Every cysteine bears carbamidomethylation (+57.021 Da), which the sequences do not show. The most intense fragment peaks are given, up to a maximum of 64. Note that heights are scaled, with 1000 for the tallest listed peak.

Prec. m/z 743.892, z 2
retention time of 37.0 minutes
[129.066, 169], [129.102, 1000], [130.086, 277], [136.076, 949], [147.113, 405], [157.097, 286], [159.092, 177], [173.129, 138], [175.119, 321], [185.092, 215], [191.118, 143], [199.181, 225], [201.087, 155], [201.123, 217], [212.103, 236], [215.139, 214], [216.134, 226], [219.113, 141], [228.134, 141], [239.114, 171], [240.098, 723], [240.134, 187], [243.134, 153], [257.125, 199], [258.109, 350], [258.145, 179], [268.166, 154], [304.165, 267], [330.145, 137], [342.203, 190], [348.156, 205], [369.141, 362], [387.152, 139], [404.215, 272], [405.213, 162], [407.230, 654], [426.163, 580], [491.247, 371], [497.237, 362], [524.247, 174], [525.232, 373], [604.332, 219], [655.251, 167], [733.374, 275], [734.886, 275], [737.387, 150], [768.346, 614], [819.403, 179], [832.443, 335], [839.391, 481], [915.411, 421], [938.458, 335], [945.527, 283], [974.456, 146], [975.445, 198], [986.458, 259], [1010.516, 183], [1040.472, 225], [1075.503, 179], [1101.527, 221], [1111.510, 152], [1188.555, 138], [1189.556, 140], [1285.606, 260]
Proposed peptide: QQEGVIVELSKEQ [probable, 90%] or QQEGVIVEISKEQ [unlikely, 10%]
PTMs: none; Formula: C63H107N17O24; Matched intensity: 31%; Bonds covered: 7 of 12; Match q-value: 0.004; Measured neutral mass: 1485.769 Da; Specificity: one end was not made by the enzyme
Ion assignments for the leading candidate: y1-H2O+ 129.066 | b2-H2O+ 239.114 | b2-NH3+ 240.098 | b2+ 257.125 | y2-H2O+ 258.109 | IVE internal 342.203 | b3-NH3+ 369.141 | y3+ 404.215 | b4-NH3+ 426.163 | y4+ 491.247 | b5-H2O+ 524.247 | b5-NH3+ 525.232 | y5+ 604.332 | y6+ 733.374 | prec-H2O++ 734.886 | b7-NH3+ 737.387 | y7+ 832.443 | y8+ 945.527

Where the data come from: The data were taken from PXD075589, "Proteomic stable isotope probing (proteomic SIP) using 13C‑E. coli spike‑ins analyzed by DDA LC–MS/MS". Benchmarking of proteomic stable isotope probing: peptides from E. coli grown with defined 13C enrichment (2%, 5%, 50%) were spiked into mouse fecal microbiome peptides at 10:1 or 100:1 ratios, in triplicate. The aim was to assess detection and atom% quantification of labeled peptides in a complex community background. The sample: organism: mouse gut microbiome with Escherichia coli spike-in; material: feces peptides spiked with E. coli peptides; treatment: 13C-labeled E. coli peptide spike-in; dose: 2 atom% 13C. Proteolytic enzyme: trypsin. Mass spectrometer Orbitrap Fusion, fragmentation HCD.